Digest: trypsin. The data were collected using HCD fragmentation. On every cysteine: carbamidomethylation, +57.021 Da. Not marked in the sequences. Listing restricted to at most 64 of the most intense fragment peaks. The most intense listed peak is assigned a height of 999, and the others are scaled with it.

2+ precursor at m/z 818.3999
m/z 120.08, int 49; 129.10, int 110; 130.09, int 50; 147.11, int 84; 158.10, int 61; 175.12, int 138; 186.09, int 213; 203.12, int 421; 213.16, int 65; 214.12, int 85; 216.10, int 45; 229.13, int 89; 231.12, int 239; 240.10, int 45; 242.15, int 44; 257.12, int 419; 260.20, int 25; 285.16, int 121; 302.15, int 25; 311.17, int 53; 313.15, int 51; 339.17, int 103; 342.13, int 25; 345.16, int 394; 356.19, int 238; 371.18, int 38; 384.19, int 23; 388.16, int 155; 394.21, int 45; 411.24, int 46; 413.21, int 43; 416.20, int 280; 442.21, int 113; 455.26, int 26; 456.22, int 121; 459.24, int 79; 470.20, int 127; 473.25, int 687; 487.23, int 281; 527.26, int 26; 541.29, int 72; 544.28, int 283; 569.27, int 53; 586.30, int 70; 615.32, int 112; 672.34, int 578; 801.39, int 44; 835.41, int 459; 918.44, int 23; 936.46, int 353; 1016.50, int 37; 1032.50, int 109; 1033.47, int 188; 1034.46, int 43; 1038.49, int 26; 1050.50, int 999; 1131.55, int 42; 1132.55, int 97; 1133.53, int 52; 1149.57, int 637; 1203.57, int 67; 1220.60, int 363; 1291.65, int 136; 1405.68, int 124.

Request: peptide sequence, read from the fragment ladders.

The precursor at m/z 818.3999, charge 2+, has a neutral mass of 1634.785 Da.

y series, read from the C-terminus, beginning at water plus a proton (19.018):
y1 175.12: +156.10 = R
y 473.25: +298.13 = a gap (residues unknown)
y 544.28: +71.03 = A
y 615.32: +71.04 = A
y 672.34: +57.02 = G
y 835.41: +163.07 = Y
y 936.46: +101.05 = T
y 1050.50: +114.04 = N
y 1149.57: +99.07 = V
y 1220.60: +71.03 = A
y 1291.65: +71.05 = A
y 1405.68: +114.03 = N
What remains between the final y ion and the whole peptide (MH+)? 230.11 = a gap that could be M + V

b ladder (N-terminus first), start = proton (1.007):
b2 231.12: +230.11 = a gap that could be M + V
b3 345.16: +114.04 = N
b4 416.20: +71.04 = A
b5 487.23: +71.03 = A
b6 586.30: +99.07 = V
b8 801.39: +215.09 = a gap that could be N + T, or Q + S

These steps get as far as <gap 230.11>NAAVNTYGAA<gap 298.13>R, leaving the gaps open.

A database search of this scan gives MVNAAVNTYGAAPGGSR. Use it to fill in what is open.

Gap 230.11 -> MV (230.109)
Gap 298.13 -> PGGS (298.128)
Peptide mass: 1634.783 Da (calculated).

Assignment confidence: 99%
Marked peaks:
y1: 175.12
int. NA: 186.09
a2: 203.12
int. VN: 214.12
int. NT: 216.10
b2: 231.12
int. AAV: 242.15
int. NAA: 257.12
int. VNA: 285.16
b3: 345.16
int. VNAA: 356.19
b4: 416.20
y5-NH3: 456.22
a5: 459.24
b5-NH3: 470.20
y5: 473.25
b5: 487.23
y6-NH3: 527.26
y6: 544.28
b6-NH3: 569.27
b6: 586.30
y7: 615.32
y8: 672.34
b8: 801.39
y9: 835.41
y10-H2O: 918.44
y10: 936.46
y11-NH3: 1033.47
y11: 1050.50
y12-H2O: 1131.55
y12-NH3: 1132.55
y12: 1149.57
y13-NH3: 1203.57
y13: 1220.60
y14: 1291.65
y15: 1405.68